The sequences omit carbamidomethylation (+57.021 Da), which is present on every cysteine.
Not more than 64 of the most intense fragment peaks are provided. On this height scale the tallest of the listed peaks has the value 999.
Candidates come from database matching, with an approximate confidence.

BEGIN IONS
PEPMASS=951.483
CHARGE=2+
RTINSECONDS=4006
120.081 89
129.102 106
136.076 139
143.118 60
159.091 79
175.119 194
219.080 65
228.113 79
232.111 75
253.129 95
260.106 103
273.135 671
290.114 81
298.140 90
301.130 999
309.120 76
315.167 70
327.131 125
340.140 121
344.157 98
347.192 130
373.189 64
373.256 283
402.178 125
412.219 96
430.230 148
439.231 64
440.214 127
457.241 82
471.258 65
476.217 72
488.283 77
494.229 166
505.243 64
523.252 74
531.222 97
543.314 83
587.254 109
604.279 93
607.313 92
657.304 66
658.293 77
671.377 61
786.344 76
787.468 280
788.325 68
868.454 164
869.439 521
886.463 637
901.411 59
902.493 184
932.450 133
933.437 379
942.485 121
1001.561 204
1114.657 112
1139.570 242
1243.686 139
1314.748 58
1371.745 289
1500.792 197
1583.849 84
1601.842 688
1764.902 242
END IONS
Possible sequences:
1) HYTEGAELVDSVLDVVR [very strong]
PTMs: none
Formula: C83H132N22O29
Calculated mass: 1900.9531 Da
Matched intensity: 50%
Annotated peaks:
y1 175.119
y3 373.256
y4 488.283
y7 787.468
y8 902.493
y9 1001.561
y10 1114.657
y11 1243.686
y13 1371.745
y14 1500.792
y15 1601.842
y16 1764.902
b2 301.130
b3 402.178
b4 531.222
b7 788.325
b8 901.411
y4-NH3 471.258
y15-H2O 1583.849
a2 273.135
precursor-H2O²⁺ 942.485
Imm-Y 136.076

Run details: The sample analysed here came from Homo sapiens. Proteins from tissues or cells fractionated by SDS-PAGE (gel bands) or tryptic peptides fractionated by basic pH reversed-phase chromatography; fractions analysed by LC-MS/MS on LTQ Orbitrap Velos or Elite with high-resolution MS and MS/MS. Recorded for this sample: clinical group: histologically normal; time: adult; material: monocytes; extract: basic reversed-phase peptide fractionation; method: basic reversed-phase fractionation, LTQ Orbitrap Elite; fraction: 13. Fragmentation was done with HCD.